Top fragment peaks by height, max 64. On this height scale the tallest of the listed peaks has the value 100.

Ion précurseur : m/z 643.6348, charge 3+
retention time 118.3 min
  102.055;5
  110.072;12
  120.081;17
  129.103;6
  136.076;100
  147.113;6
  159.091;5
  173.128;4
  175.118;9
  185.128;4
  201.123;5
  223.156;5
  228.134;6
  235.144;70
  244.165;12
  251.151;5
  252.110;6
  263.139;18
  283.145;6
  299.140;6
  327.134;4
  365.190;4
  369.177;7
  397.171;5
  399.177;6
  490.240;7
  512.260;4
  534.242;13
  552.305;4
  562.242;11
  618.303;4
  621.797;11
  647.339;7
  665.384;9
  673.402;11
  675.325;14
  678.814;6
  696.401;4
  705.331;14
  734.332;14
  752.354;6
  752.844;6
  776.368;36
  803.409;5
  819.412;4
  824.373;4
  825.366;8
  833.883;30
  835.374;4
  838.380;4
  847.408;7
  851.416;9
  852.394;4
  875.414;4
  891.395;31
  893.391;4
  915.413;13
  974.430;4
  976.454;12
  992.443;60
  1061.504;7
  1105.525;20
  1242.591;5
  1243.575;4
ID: VYYFNHITN(deam)ASQWER (very high, 99%)
Modified residues: deamidation on N9 | Molecular formula: C89H121N23O26 | Precursor error: -1.4 ppm | Bond coverage: 13 of 14 | From protein: Peptidyl-prolyl cis-trans isomerase NIMA-interacting 1 (PIN1, Q13526) | Protein positions: 22-36 | Precursor neutral mass: 1927.883 Da
Annotated peaks: {"136.076": "Imm-Y", "235.144": "a2", "992.443": "y8", "776.368": "y6", "891.395": "y7", "833.883": "y13^2", "1105.525": "y9", "263.139": "b2", "120.081": "Imm-F", "705.331": "y5", "915.413": "y14^2", "110.072": "Imm-H", "562.242": "YFNH internal", "621.797": "y10^2", "175.118": "y1", "825.366": "y13-NH3^2", "490.240": "y3", "399.177": "FNH internal", "678.814": "y11^2", "752.354": "y12^2", "299.140": "YY-CO internal", "252.110": "NH internal", "159.091": "Imm-W", "251.151": "HI internal", "1242.591": "y10", "102.055": "Imm-E", "223.156": "HI-CO internal", "327.134": "YY internal", "974.430": "y8-H2O", "618.303": "y4", "365.190": "NHI internal", "824.373": "b6", "512.260": "FNHI internal"}

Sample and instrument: The sample was prepared from Homo sapiens. The sample: material: prostate tissue, FFPE radical prostatectomy; extract: whole cell protein extract, FASP digest; method: super-SILAC spike-in, SAX fractionation, Q Exactive. Proteins were cut into peptides with trypsin. MS/MS fragmentation: HCD.